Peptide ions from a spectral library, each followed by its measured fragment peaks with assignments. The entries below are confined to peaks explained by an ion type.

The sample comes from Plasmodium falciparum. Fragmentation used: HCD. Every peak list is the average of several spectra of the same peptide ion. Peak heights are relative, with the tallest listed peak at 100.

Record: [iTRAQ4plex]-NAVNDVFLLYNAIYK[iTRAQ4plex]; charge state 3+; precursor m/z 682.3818
136.076 34 imm. Y
145.108 9 tag ion
158.093 3 NA-28 internal
186.087 5 NA internal
230.077 2 ND internal
249.160 5 LY-28 internal
259.153 4 b1
261.160 4 FL internal
277.154 4 LY internal
278.113 10 YN internal
291.215 53 y1
299.172 3 NAI internal
330.190 8 b2
349.151 10 YNA internal
401.263 4 a3
429.258 14 b3
454.279 100 y2
462.234 4 LYNA internal
543.300 10 b4
567.363 39 y3
638.401 27 y4
641.302 3 b5-17
658.328 85 b5
729.402 5 a6
735.416 6 y5-17
739.387 2 b6-18
752.443 27 y5
757.397 74 b6
876.472 5 a7
887.438 2 b7-17
898.480 7 y6-17
904.465 71 b7
915.506 20 y6
1017.549 27 b8
1028.588 7 y7
1130.631 4 b9
Estimated confidence: 0.99

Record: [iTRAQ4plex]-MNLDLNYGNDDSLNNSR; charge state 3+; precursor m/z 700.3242
104.053 7 imm. M
136.076 100 imm. Y
145.108 22 tag ion
175.119 14 y1
262.151 10 y2
376.194 9 y3
390.193 18 b2
473.208 9 y4-17
475.282 13 a3
490.238 24 y4
503.277 19 b3
603.322 15 y5
618.305 86 b4
690.353 33 y6
731.389 22 b5
805.382 19 y7
845.433 29 b6
920.407 12 y8
1034.449 9 y9
1074.446 7 y10-17
1091.473 15 y10
Estimated confidence: 0.99

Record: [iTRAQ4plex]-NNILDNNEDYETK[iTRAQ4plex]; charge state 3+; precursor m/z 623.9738
136.076 81 imm. Y
145.108 18 tag ion
202.083 5 DN-28 internal
230.077 12 DN internal
251.103 15 DY-28 internal
279.098 4 DY internal
291.215 76 y1
373.195 56 b2
374.253 7 y2-18
392.263 97 y2
458.285 40 a3
486.280 100 b3
503.295 38 y3-18
521.305 42 y3
599.365 49 b4
666.360 10 y4-18
684.369 41 y4
781.383 10 y5-18
799.395 30 y5
828.435 19 b6
942.478 9 b7
1186.553 11 b9
Estimated confidence: 0.99